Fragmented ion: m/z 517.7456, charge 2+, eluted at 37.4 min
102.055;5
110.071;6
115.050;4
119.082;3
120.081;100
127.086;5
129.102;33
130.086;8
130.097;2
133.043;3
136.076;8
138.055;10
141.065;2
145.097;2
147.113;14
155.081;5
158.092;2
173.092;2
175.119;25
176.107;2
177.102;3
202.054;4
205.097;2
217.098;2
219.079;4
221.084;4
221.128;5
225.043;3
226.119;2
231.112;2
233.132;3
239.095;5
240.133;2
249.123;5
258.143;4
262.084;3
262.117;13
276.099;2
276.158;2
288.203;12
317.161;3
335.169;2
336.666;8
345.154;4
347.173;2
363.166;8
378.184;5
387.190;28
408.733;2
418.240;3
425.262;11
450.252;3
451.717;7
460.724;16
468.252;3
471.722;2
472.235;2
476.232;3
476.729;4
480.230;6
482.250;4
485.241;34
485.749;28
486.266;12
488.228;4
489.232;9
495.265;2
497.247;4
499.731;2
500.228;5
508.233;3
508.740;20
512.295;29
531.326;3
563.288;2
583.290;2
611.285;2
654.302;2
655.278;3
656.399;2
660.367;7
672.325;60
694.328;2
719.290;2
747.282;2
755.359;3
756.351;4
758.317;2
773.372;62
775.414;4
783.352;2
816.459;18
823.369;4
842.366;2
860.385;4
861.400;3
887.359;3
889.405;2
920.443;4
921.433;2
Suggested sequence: GGFTC(cam)SHLR
Reliability: 0.99
Other contenders: none
Formula: C43H67N15O13S; Peptide ends: one end was not made by the enzyme
Fragment assignments:
y1 175.119
y2 288.203
y3 425.262
y4 512.295
y5 672.325
y5++ 336.666
y6 773.372
y6++ 387.190
y7 920.443
y7++ 460.724
y8++ 489.232
b2 115.050
b3 262.117
b4 363.166
b7 747.282
y1-NH3 158.092
y4-NH3 495.265
y6-H2O 755.359
y6-NH3 756.351
y6-H2O++ 378.184
y7-H2O++ 451.717
y8-H2O++ 480.230
b4-H2O 345.154
b8-H2O 842.366
a4 335.169
a7 719.290
parent-H2O++ 508.740
internal GF-CO 177.102
internal GF 205.097
internal FT-CO 221.128
internal FT-H2O 231.112
internal FT 249.123
internal TC(cam) 262.084
immonium H 110.071
immonium F 120.081
immonium C(cam) 133.043

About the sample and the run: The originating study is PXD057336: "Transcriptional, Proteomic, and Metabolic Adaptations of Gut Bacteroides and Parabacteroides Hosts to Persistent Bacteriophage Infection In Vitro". Proteins were subjected to digestion with trypsin. Mass spectrometer Orbitrap Exploris 480, fragmentation HCD.